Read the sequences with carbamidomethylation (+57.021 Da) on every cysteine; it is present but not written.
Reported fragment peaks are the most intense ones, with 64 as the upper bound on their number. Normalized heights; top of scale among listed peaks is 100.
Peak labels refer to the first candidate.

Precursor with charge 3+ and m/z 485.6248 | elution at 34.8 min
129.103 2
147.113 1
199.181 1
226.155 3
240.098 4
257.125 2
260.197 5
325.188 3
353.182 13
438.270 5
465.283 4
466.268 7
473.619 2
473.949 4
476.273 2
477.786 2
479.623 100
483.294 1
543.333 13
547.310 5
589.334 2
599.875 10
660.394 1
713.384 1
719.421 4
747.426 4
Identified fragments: 147.113 y1 +K | 260.197 y2 +I | 476.273 y4 +SE | 547.310 y5 +A | 660.394 y6 +L | 747.426 y7 +S | 543.333 y10 2+ +IPK | 599.875 y11 2+ +I | 257.125 b2 +QQ | 483.294 b4 +II | 129.103 y1-H2O | 477.786 y9-H2O 2+ | 240.098 b2-NH3 | 353.182 b3-NH3 | 465.283 b4-H2O | 466.268 b4-NH3 | 589.334 b11-H2O 2+ | 479.623 parent-H2O 3+ | 226.155 int PK
Peptide candidates:
* QQIIPKSLASEIK, 99%
Chemical formula: C65H115N17O20
Monoisotopic mass: 1453.8504 Da
Precursor mass error: +1.5 ppm
Matched intensity: 90%
Cleavages seen: 9 of 12

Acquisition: Sample details: run type: standard. Ion dissociation was performed by HCD. No biological sample was used; the peptides were synthesised.